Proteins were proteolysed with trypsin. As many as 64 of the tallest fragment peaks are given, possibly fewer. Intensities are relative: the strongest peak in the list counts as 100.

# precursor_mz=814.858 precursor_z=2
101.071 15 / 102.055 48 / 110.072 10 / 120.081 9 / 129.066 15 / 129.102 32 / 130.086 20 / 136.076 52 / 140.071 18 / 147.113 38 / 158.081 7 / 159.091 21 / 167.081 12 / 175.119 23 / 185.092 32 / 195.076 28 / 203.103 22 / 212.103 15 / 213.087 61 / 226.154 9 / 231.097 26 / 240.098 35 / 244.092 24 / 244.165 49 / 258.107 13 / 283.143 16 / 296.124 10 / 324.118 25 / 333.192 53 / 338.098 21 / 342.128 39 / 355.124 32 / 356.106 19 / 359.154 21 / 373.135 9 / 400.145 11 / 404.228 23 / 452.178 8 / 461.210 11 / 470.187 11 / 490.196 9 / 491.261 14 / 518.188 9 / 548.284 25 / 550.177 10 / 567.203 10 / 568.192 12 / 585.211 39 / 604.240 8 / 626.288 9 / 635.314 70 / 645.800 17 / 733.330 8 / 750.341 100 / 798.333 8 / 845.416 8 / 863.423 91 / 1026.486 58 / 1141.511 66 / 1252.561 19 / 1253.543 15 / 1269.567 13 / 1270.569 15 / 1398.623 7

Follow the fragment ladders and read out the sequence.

For the precursor at m/z 814.858 in charge state 2+, the neutral mass is 1627.701 Da.

y ladder, read from the C-terminal end, beginning with water plus a proton (19.018):
y1 147.113: +128.095 = K
y2 333.192: +186.079 = W
y3 404.228: +71.036 = A
y4 491.261: +87.033 = S
y5 548.284: +57.023 = G
y6 635.314: +87.030 = S
y7 750.341: +115.027 = D
y8 863.423: +113.082 = L/I
y9 1026.486: +163.063 = Y
y10 1141.511: +115.025 = D
y11 1269.567: +128.056 = Q
y12 1398.623: +129.056 = E
Whole peptide (MH+) minus the last y ion: 230.09 = a gap that could be E + T

What the steps support is <230.09>EQDYLDSGSAWK; they leave the rest open. L stands for leucine or isoleucine, which have the same mass.

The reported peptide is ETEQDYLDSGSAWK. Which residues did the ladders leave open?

230.09: ET, 230.090 by calculation
The whole peptide comes to 1627.700 Da, against 1627.701 measured.

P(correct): 0.99
Explained peaks:
ion	m/z
imm(Q)	101.071
a1	102.055
y1-H2O	129.102
y1-NH3	130.086
imm(Y)	136.076
y1	147.113
imm(W)	159.091
a2	203.103
b2-H2O	213.087
b2	231.097
int. EQ-H2O	240.098
int. QD	244.092
int. EQ	258.107
y2	333.192
b3-H2O	342.128
int. EQD-H2O	355.124
int. TEQ	359.154
int. EQD	373.135
y3	404.228
b4-H2O	470.187
y4	491.261
y5	548.284
b5-H2O	585.211
y11-H2O 2+	626.288
y6	635.314
y7	750.341
y8-H2O	845.416
y8	863.423
y9	1026.486
y10	1141.511
y11	1269.567
y11 13C	1270.569
y12	1398.623